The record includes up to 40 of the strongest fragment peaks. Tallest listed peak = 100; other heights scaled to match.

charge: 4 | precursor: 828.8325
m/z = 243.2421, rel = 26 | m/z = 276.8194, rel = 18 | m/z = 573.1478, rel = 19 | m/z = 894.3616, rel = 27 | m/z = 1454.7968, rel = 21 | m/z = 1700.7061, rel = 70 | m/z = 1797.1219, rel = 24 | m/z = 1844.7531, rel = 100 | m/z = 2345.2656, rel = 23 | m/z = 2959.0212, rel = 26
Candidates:
1. GSYGSGGSSYGSGGGSYGSGGGGGGHGSYGSGSSSGGYR (weak, 60%)
Neutral mass: 3311.301 Da
Peak assignments: y21^2 = 894.3616, y20 = 1700.7061, y22 = 1844.7531

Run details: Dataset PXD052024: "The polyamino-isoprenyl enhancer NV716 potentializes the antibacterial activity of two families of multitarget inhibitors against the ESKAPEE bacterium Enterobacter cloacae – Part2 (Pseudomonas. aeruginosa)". The sample under study is from Pseudomonas aeruginosa BWHPSA046. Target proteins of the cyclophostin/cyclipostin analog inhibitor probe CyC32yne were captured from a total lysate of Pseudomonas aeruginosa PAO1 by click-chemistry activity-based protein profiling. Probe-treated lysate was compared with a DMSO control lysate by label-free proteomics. Digestion enzyme: trypsin. The instrument used was Q Exactive Plus. Fragments with a clear isotope pattern were recalculated as singly charged ions.